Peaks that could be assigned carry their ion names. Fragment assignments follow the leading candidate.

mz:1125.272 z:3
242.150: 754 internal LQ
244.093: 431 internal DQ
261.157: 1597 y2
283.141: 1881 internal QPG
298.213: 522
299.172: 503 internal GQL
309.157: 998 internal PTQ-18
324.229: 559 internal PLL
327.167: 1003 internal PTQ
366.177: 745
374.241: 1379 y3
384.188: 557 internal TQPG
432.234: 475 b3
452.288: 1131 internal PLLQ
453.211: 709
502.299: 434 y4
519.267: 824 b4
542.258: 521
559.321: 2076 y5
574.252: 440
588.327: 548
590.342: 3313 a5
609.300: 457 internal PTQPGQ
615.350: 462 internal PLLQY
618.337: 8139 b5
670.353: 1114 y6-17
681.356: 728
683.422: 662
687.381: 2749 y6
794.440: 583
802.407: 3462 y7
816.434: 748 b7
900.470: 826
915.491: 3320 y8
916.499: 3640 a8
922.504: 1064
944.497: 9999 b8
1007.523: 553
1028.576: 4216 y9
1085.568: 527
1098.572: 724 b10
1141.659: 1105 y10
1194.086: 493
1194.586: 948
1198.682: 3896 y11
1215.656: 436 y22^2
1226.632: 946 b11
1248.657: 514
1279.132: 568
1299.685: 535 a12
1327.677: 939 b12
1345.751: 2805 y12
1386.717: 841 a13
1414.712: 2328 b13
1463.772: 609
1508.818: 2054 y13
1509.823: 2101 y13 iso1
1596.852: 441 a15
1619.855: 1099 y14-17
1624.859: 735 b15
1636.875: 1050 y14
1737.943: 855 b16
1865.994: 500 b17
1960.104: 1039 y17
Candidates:
* RFQSVPTQPGQTSPLLQYFGILLDQGQLNK | near certain, 99%
PTMs: none
Calculated mass: 3372.7830 Da
Explained intensity: 87%
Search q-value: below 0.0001
Organism: Dicentrarchus labrax
Residues the ladder does not order: R1-Q3, P6-T7, P9-G10, P14-L15, N29-K30

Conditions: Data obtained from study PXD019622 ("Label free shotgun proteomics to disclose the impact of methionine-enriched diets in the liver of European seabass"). Taxon: Dicentrarchus labrax. Conditions of this sample: material: liver; time: 85 days of feeding. The protein sample was treated with trypsin for digestion. The measurements were made on Q Exactive.